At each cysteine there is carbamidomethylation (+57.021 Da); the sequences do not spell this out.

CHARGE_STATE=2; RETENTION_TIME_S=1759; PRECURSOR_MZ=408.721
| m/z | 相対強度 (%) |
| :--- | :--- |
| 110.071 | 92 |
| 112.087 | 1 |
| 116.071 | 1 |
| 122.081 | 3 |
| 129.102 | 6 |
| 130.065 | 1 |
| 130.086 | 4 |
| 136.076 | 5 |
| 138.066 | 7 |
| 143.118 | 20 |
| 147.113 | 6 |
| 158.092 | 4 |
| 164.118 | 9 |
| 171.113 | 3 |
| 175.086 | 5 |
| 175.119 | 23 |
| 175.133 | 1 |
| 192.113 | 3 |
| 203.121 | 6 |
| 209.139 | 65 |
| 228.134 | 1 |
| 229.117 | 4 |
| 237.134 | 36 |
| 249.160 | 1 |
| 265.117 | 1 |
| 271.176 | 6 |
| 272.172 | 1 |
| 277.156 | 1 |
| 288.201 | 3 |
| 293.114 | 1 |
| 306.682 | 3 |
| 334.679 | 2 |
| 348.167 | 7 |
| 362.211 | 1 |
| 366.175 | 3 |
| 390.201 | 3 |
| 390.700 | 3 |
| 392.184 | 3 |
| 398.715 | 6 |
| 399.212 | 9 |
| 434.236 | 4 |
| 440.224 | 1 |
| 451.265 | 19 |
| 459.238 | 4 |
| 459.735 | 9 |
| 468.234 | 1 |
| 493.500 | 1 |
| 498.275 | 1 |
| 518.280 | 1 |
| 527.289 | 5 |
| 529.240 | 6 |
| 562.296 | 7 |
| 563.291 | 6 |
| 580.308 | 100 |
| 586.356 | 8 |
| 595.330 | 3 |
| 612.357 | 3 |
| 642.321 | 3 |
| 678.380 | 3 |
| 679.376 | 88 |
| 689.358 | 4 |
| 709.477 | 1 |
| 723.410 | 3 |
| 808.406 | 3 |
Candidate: HVEYLR [almost certain, 98%]
Mods: none
Molecular formula: C37H57N11O10
Monoisotopic mass: 815.4290 Da
Explained intensity: 74%
Precursor neutral mass: 815.427 Da
Labelled peaks: y1 +R (175.12) | y2 +L (288.20) | y3 +Y (451.27) | y4 +E (580.31) | y5 +V (679.38) | b2 +HV (237.13) | b3 +E (366.18) | b4 +Y (529.24) | b5 +L (642.32) | y1-NH3 (158.09) | y2-NH3 (271.18) | y3-NH3 (434.24) | y4-H2O (562.30) | b3-H2O (348.17) | a2 (209.14) | internal-VE (229.12) | internal-YL-CO (249.16) | internal-EY-CO (265.12) | internal-YL (277.16) | internal-EY (293.11) | Imm-H (110.07) | Imm-R-NH3 (112.09) | Imm-Y (136.08)

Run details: The sample originates from Homo sapiens. Proteolysis: trypsin. The spectra were recorded with HCD fragmentation.